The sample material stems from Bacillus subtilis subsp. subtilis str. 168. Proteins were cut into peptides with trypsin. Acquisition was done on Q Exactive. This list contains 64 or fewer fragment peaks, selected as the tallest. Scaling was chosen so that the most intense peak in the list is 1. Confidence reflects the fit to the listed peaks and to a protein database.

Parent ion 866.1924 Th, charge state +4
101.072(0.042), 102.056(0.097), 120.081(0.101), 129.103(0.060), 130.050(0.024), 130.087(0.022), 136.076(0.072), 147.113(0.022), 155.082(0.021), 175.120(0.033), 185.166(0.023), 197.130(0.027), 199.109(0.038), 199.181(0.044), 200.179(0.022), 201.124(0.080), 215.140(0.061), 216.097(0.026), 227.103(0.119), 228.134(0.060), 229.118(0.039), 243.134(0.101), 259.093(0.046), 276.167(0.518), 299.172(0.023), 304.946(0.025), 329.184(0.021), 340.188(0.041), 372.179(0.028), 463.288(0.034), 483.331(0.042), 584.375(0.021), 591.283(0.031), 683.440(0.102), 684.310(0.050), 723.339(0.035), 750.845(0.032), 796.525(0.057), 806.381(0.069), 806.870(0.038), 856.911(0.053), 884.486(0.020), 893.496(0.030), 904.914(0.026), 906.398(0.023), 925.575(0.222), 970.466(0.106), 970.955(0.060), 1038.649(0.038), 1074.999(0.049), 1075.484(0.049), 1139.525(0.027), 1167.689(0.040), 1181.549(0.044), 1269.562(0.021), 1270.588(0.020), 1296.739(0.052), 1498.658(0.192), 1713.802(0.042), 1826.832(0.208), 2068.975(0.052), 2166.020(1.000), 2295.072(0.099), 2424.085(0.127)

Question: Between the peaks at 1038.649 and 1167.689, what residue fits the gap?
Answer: Observed 129.040, residue mass 129.043, matched to glutamate (E).

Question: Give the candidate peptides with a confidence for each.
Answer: KQLLTVLEIEEPELNTIMADVADEYRGDTR
Confidence: near certain
Other candidates: n/a

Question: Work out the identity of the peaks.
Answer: y19 2166.020, y2 276.167, b8 925.575, y16 1826.832, y13 1498.658, y21 2424.085, EP internal 227.103, y17^2 970.466, b6 683.440, LE internal 243.134, y20 2295.072, immonium E 102.056, TV internal 201.124, immonium Y 136.076, y14^2 806.381, LT internal 215.140, LN internal 228.134, b7 796.525, y15^2 856.911, y18 2068.975, b11 1296.739, y12^2 684.310, y19-17^2 1074.999, EE internal 259.093, y10 1181.549, immonium Q 101.072, b4 483.331, PEL internal 340.188, b10 1167.689, EP-28 internal 199.109, b9 1038.649, b8^2 463.288, y1 175.120, y10^2 591.283, EIE internal 372.179, y20-17^2 1139.525, LT-18 internal 197.130, y4-17^2 216.097, y16-18^2 904.914, LNT internal 329.184, b5 584.375

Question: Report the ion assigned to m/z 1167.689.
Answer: The annotation at m/z 1167.689 is b10, which stands for the first 10 residues (KQLLTVLEIE), charge 1+.

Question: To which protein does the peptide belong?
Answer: Segregation and condensation protein B (scpB, P35155), residues 27 to 56.

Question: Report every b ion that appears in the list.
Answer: b4, b5, b6, b7, b8, b9, b10 and b11.